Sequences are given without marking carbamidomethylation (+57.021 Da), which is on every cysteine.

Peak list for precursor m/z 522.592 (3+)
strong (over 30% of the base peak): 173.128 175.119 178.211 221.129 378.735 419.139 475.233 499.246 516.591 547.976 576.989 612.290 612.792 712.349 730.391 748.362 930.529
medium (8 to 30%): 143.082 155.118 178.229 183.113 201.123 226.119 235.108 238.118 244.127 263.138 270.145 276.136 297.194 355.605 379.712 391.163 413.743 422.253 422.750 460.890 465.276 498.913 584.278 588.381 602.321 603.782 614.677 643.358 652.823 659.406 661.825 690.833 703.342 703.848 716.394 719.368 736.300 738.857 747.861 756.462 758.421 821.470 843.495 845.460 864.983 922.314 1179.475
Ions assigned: nothing assigned
Candidate: unidentified
Neutral mass: 1564.754 Da

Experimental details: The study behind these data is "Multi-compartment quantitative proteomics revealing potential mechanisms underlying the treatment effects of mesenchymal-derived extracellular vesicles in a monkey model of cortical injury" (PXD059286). Biological source: Macaca mulatta. Sample details: material: depleted plasma; health: cortical injury of primary motor cortex; time: 14 days after injury (before second infusion). Cleaved with trypsin. Spectra were acquired by HCD fragmentation; the instrument was Orbitrap Fusion Lumos.